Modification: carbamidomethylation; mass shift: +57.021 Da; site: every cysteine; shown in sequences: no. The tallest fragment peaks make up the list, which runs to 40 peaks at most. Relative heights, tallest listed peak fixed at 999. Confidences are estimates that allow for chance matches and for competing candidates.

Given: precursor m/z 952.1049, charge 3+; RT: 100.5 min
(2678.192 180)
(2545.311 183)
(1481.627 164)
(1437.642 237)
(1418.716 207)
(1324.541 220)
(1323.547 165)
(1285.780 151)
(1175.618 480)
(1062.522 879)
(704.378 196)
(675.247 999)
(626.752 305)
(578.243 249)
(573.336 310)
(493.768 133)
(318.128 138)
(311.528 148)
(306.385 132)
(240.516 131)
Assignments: 573.34 = y5, 704.38 = y6 +M, 1062.52 = y9 +TEQ, 1175.62 = y10 +I, 1418.72 = y12 +NE, 675.25 = b5, 626.75 = b10++, 1323.55 = b11 +A, 1324.54 = b11 isotope
Interpretation: CRNDEPYTTDAINEITEQMNQLAK (90%)
Modified residues: only the fixed ones
Chemical formula: C117H188N34O45S2
Theoretical neutral mass: 2853.2909 Da
Explained intensity: 67%
Neutral mass: 2853.293 Da
Residues whose order the peaks leave open: C1-E5, P6-D10, N13-E14, T16-Q18, N20-K24

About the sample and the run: The study covers Escherichia coli and Bacillus subtilis subsp. subtilis 6051-HGW. The sample: strain: ATCC 6051; material: cells; medium: Bacillus minimal medium with glucose; treatment: glucose-2-13C labeling; dose: 0% 13C2 glucose (natural abundance). Peptides were produced with trypsin as the protease. MS/MS on Q Exactive Plus, fragmentation by HCD.